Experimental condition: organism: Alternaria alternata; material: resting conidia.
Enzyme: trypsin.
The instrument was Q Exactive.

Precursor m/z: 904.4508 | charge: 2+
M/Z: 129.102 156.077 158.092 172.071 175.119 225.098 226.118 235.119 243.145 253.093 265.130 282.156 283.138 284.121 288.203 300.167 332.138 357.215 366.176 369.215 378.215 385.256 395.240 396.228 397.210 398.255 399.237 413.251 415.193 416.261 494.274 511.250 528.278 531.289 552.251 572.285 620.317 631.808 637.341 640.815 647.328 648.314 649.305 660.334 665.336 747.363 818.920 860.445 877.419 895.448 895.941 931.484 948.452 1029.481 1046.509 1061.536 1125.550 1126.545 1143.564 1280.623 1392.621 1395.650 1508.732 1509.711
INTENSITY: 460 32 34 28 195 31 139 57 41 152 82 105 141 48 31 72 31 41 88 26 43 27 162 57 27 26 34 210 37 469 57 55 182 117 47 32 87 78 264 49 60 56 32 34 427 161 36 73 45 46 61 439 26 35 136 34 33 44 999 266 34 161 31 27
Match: GNKIDHPDAISEDQLR
How sure: 0.99
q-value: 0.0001; Cleavage: one end was not made by the enzyme
Peaks accounted for: {"y1-NH3": 158.092, "b2": 172.071, "y1": 175.119, "internal DH-CO": 225.098, "internal HP": 235.119, "internal NK": 243.145, "internal DH": 253.093, "b3-H2O": 282.156, "b3-NH3": 283.138, "y2": 288.203, "b3": 300.167, "internal KID": 357.215, "internal IDH": 366.176, "a4": 385.256, "b4-H2O": 395.240, "b4-NH3": 396.228, "internal PDAI": 397.210, "y3-NH3": 399.237, "b4": 413.251, "y3": 416.261, "internal KIDH": 494.274, "b5-NH3": 511.250, "b5": 528.278, "y4": 531.289, "y10 2+": 572.285, "y11-H2O 2+": 631.808, "a6": 637.341, "y11 2+": 640.815, "b6-H2O": 647.328, "b6-NH3": 648.314, "y5": 660.334, "b6": 665.336, "y6": 747.363, "y14 2+": 818.920, "y7": 860.445, "b8": 877.419, "parent-H2O 2+": 895.448, "parent-NH3 2+": 895.941, "y8": 931.484, "b9": 948.452, "y9-NH3": 1029.481, "y9": 1046.509, "b10": 1061.536, "y10-H2O": 1125.550, "y10-NH3": 1126.545, "y10": 1143.564, "y11": 1280.623, "y12": 1395.650, "y13": 1508.732}